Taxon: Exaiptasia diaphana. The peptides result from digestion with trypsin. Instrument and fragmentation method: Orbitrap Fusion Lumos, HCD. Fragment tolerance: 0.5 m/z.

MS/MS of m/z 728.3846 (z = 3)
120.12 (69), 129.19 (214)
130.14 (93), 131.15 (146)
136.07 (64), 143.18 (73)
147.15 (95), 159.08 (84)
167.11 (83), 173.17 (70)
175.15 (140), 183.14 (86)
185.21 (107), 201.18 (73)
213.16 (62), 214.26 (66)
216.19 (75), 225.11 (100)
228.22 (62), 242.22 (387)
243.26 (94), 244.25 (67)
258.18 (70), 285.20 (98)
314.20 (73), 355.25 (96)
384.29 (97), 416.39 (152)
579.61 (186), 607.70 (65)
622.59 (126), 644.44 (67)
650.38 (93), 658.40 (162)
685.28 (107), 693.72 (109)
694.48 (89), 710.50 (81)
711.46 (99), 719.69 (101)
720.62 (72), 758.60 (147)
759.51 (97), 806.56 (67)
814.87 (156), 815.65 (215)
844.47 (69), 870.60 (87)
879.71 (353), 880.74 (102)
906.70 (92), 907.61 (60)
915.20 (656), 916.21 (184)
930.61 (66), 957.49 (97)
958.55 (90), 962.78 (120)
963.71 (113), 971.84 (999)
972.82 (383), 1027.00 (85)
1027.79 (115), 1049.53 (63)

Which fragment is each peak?
y1 = 175.15, a2 = 214.26, b2-17 = 225.11, b2 = 242.22, b3 = 355.25, y3 = 416.39, y9(2+) = 579.61, b6-18 = 650.38, y12(2+) = 758.60, y13(2+) = 814.87, y14-18(2+) = 870.60, y14(2+) = 879.71, y15(2+) = 915.20, y16(2+) = 971.84

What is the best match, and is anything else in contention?
LQLAELENDNEIRNDKIR [very strong]

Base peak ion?
m/z 971.84 is due to y16(2+), that is, the last 16 residues (LAELENDNEIRNDKIR), charge 2+.

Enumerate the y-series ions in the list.
y1, y3, y9, y12, y13, y14, y15 and y16.

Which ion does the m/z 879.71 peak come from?
m/z 879.71 corresponds to y14(2+), i.e. the last 14 residues (ELENDNEIRNDKIR), charge 2+.

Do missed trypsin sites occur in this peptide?
Yes; the enzyme missed 2, after R13 and K16.